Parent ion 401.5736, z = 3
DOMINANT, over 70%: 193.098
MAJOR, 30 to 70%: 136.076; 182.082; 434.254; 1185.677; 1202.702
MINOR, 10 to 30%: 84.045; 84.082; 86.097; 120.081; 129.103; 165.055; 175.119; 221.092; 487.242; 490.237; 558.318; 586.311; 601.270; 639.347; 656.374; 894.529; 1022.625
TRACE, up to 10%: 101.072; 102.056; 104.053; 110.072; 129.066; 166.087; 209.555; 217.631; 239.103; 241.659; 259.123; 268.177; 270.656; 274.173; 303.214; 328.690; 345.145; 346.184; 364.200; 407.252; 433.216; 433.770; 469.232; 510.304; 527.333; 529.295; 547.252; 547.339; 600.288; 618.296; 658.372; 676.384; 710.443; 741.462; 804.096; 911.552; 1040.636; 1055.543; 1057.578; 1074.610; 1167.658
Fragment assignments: 175.119 y1, 303.214 y2, 434.254 y3, 217.631 y3^2, 547.339 y4, 274.173 y4^2, 676.384 y5, 1074.610 y8, 527.333 b4, 656.374 b5, 328.690 b5^2, 658.372 y5-18, 1057.578 y8-17, 529.295 y8-17^2, 268.177 b2-17, 510.304 b4-17, 639.347 b5-17, 1202.702 precursor, 84.045 immonium E-18, 84.082 immonium K-17, 86.097 immonium L/I, 102.056 immonium E, 104.053 immonium M
Peptide call: KRLEEIMKR
Match confidence: 75%
Runners-up: KRIEEIMKR 25%
I/L variants: identical fragment masses.
Neutral mass: 1201.699 Da

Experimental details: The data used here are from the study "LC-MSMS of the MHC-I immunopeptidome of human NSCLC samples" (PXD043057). The sample material stems from Homo sapiens. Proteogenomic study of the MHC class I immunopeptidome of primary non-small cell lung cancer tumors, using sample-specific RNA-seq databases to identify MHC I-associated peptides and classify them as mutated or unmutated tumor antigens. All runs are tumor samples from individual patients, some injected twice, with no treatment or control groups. Experimental condition: material: lung tumor tissue; clinical group: non-small cell lung carcinoma; extract: MHC class I immunoprecipitation (W6/32), eluted peptides. Keep in mind that nobody digested this sample with a protease before measuring it. The experiment used orbitrap as its mass spectrometer.